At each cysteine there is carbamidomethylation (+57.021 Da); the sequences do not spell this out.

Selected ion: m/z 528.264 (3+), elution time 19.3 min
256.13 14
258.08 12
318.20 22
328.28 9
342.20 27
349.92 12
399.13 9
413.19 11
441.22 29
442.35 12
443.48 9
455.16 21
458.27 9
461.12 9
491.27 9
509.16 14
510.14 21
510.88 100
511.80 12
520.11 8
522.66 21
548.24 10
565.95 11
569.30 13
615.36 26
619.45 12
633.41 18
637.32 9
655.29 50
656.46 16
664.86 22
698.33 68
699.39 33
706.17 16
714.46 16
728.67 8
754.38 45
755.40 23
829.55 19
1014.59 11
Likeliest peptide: RGQVQEMVEAHGNK [99%]
PTMs: none; Elemental formula: C64H107N23O22S; Share of listed intensity explained: 50%; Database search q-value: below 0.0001; Protein match: Elongation factor G (fusA, A0A9X5LUN3); Protein positions: 630-643; Organism: Cutibacterium granulosum; Measured neutral mass: 1581.770 Da; Residues the ladder does not order: R1-Q3, E9-A10, G12-K14
Peaks accounted for:
256.13 14 none
258.08 12 none
318.20 22 y3
328.28 9 y6++
342.20 27 b3
349.92 12 b6++
399.13 9 none
413.19 11 none
441.22 29 b4
442.35 12 none
443.48 9 none
455.16 21 y4
458.27 9 none
461.12 9 none
491.27 9 none
509.16 14 none
510.14 21 none
510.88 100 none
511.80 12 none
520.11 8 none
522.66 21 none
548.24 10 none
565.95 11 none
569.30 13 b5
615.36 26 none
619.45 12 none
633.41 18 b11++
637.32 9 y6-H2O
655.29 50 y6
656.46 16 y6 13C
664.86 22 none
698.33 68 b6
699.39 33 b6 13C
706.17 16 none
714.46 16 none
728.67 8 none
754.38 45 y7
755.40 23 y7 13C
829.55 19 none
1014.59 11 y9

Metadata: Source species: Cutibacterium granulosum DSM 20700. For digestion, trypsin was used. Instrument = Orbitrap Fusion Lumos; fragmentation = CID. Fragment m/z values are accurate only to about 0.5.